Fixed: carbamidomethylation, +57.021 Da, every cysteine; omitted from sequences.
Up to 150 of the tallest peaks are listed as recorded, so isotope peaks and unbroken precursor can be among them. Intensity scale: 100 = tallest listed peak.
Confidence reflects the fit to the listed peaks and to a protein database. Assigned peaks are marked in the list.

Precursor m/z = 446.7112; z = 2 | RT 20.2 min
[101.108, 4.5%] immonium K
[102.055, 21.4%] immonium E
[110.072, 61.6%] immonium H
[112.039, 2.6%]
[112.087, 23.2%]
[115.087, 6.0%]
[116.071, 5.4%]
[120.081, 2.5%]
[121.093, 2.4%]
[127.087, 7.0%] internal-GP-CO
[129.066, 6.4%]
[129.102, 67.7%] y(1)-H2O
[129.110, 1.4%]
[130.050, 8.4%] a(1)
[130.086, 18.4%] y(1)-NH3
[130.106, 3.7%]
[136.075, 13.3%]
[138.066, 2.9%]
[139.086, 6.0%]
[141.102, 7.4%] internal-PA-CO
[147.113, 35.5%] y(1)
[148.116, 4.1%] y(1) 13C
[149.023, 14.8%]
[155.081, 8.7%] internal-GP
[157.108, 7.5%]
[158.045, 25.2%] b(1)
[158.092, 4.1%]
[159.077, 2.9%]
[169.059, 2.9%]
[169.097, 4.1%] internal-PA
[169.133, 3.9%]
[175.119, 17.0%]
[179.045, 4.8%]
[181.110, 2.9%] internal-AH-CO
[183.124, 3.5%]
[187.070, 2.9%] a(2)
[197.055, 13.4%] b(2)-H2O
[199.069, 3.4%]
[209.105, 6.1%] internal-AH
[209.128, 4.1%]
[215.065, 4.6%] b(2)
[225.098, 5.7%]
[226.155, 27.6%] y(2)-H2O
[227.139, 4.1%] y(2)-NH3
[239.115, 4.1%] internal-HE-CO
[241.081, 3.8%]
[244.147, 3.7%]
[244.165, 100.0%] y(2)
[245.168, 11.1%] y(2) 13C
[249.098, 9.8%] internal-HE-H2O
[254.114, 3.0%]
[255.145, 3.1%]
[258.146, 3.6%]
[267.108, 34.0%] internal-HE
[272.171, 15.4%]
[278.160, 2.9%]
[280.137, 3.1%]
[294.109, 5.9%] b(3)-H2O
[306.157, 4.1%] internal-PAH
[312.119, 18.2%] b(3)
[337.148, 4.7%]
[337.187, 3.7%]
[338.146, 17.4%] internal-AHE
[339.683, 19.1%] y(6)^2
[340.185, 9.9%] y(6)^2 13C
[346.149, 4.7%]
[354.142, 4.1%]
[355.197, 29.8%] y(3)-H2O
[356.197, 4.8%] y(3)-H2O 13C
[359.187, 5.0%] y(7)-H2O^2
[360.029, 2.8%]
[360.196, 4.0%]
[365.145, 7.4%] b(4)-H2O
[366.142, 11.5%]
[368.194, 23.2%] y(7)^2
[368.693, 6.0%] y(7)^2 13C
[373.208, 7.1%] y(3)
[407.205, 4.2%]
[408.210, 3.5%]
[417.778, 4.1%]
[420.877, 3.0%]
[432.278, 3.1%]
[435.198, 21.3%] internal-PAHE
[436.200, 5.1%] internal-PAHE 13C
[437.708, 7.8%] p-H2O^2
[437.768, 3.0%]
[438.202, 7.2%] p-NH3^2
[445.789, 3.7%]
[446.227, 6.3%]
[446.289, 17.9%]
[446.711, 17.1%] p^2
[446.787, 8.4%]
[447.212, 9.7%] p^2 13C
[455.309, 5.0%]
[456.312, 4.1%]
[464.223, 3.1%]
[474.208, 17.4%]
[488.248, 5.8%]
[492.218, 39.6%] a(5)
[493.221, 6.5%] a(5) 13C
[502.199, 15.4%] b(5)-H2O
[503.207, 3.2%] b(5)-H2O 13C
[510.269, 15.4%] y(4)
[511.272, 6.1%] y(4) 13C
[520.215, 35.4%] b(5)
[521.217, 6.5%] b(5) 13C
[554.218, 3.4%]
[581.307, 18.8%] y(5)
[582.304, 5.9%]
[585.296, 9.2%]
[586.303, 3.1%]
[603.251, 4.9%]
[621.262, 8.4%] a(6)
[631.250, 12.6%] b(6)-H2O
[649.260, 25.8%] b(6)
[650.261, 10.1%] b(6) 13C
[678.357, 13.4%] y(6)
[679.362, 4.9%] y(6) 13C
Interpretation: [+27.9949]-EGPAHEPK 85%
Theoretical neutral mass: 891.4086 Da
Share of listed intensity explained: 73%
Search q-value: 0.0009
Protein match: Double-stranded RNA-specific adenosine deaminase (ADAR, P55265)

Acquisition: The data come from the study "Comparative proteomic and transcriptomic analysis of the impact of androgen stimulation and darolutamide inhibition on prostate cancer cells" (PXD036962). Sample origin: Homo sapiens. Recorded for this sample: strain: VCaP; material: prostate cancer cell line. The peptides come from proteins digested with trypsin. Setup: Q Exactive Plus, HCD.